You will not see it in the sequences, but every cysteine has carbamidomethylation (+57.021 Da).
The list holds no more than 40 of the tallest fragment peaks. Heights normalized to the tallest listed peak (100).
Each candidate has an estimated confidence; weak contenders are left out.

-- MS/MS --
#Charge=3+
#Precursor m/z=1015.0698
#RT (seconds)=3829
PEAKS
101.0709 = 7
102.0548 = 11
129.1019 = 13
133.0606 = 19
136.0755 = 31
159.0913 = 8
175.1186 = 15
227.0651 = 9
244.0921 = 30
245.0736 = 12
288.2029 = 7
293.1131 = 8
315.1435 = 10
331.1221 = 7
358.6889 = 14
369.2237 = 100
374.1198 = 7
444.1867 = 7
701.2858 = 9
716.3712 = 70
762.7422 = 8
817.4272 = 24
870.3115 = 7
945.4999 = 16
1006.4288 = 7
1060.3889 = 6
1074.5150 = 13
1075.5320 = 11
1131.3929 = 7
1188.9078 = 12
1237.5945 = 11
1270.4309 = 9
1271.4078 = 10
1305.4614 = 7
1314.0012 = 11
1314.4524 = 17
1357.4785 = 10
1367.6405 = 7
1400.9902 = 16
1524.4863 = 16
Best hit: WQEQEDEDEDEDEEYEQTPSYPPR
Confidence: highly likely, 90%
Calculated monoisotopic mass: 3042.1799 Da | Measured neutral mass: 3042.188 Da
Peak identities: 369.22 -> y3 | 716.37 -> y6 | 136.08 -> immonium Y | 817.43 -> y7 | 175.12 -> y1 | 358.69 -> y6(2+) | 1074.52 -> y9 | 1237.59 -> y10 | 102.05 -> immonium E | 315.14 -> b2 | 701.29 -> b5 | 159.09 -> immonium W | 293.11 -> int(EY) | 374.12 -> int(EDE) | 101.07 -> immonium Q | 444.19 -> b3 | 1060.39 -> b8

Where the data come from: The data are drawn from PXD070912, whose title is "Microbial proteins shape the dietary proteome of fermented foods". Sample conditions: material: tempeh; extract: SDS lysate, S-Trap tryptic peptides. The peptides come from proteins digested with trypsin. Instrument used: Orbitrap Exploris 480. Fragmentation used: HCD.